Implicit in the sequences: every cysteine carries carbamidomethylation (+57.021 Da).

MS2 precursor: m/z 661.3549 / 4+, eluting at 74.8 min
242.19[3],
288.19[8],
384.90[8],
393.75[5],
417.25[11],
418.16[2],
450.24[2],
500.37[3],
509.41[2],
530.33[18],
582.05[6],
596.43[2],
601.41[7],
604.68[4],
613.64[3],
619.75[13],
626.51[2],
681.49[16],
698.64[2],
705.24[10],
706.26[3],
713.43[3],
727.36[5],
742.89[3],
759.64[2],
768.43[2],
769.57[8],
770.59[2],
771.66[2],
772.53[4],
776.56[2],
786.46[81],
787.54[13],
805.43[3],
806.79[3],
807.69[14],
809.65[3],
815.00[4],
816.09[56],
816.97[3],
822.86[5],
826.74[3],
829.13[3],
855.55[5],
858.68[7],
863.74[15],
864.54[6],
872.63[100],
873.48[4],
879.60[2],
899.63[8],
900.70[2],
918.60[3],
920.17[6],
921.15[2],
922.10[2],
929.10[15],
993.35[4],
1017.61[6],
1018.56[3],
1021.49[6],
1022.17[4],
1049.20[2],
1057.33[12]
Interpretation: VTDPYNDLVKEELNIIQGALELR
Probability: 0.99
Lower-ranked matches: n/a
Monoisotopic mass: 2641.3963 Da
Precursor error: -2.2 ppm
Precursor neutral mass: 2641.390 Da
Stretches of unproven order: V1-D7, L8-V9, K10-N14, Q17-G18, L22-R23
Annotation: 288.19 is y2 | 393.75 is y7²⁺ | 417.25 is y3 | 418.16 is y3+i | 530.33 is y4 | 601.41 is y5 | 768.43 is y7-H2O | 786.46 is y7 | 787.54 is y7+i | 805.43 is b7 | 816.09 is b14²⁺ | 872.63 is b15²⁺ | 899.63 is y8 | 900.70 is y8+i | 929.10 is b16²⁺ | 1017.61 is b9 | 1018.56 is b9+i | 1021.49 is b18²⁺ | 1057.33 is b19²⁺

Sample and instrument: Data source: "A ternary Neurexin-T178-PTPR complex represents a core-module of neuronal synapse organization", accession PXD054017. Organisms in this study: Mus musculus and Rattus norvegicus. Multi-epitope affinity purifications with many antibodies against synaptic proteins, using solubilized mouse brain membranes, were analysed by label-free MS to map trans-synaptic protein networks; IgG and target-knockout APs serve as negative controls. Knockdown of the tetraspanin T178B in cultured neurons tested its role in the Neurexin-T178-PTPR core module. The sample: material: brain membrane fraction; genotype: NRX3 knockout; treatment: affinity purification with anti-NRX3; method: Orbitrap Elite, CID top10. Digest: trypsin. The method of fragmentation was CID. Fragment m/z values are accurate only to about 0.5.